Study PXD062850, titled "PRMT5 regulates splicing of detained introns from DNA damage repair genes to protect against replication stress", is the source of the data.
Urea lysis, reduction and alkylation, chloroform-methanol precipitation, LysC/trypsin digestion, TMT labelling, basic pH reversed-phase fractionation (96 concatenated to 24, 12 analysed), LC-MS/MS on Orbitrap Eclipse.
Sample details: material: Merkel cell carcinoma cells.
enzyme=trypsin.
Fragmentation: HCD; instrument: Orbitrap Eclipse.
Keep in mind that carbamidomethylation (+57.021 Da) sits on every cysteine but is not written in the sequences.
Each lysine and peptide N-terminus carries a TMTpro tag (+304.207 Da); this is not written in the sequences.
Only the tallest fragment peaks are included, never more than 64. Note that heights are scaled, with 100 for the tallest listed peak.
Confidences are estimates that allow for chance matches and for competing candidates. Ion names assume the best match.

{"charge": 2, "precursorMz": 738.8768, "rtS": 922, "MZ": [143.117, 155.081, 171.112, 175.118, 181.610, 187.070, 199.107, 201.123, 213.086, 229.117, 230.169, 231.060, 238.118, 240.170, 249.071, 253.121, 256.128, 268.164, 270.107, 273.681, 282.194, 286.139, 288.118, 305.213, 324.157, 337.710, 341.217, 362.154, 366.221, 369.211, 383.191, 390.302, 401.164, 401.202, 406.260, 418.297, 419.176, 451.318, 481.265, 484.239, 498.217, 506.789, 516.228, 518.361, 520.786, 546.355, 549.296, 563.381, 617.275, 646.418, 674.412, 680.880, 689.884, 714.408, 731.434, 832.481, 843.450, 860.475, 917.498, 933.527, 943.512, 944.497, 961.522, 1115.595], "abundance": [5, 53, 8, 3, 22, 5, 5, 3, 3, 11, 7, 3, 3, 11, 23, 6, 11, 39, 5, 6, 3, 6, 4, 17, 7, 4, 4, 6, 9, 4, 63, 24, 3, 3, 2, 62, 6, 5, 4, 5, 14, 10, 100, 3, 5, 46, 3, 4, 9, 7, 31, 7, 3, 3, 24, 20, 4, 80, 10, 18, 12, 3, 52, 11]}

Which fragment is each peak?
- y2 +DD, 249.071
- y3 +L, 362.154
- y4 +G, 419.176
- y5 +P, 516.228
- y6 +T, 617.275
- b1 +I, 418.297
- b2 +Q, 546.355
- b3 +Q, 674.412
- b4 +G, 731.434
- b5 +E, 860.475
- b6 +T, 961.522
- b8 +PG, 1115.595
- y2-H2O, 231.060
- y4-H2O, 401.164
- y5-H2O, 498.217
- b4-NH3, 714.408
- b5-NH3, 843.450
- b6-H2O, 943.512
- b6-NH3, 944.497
- a1, 390.302
- a2, 518.361
- a3, 646.418
- a5, 832.481
- a6, 933.527
- internal GL-CO, 143.117
- internal PG, 155.081
- internal GL, 171.112
- internal GE, 187.070
- internal TP, 199.107
- internal LD-CO, 201.123
- internal LD, 229.117
- internal TPG-H2O, 238.118
- internal TPG, 256.128
- internal PGL, 268.164
- internal GET-H2O, 270.107
- internal GLD, 286.139
- internal GET, 288.118
- internal TPGL, 369.211
- internal PGLD, 383.191
- cleaved tag, 305.213

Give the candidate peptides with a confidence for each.
IQQGETPGLDD 0.99

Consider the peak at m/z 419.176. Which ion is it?
That peak, m/z 419.176, is y4: the last 4 residues (GLDD), charge 1+.

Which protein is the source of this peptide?
Zinc finger protein 143 (ZNF143, P52747), residues 628 to 638.

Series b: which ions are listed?
b1, b2, b3, b4, b5, b6 and b8.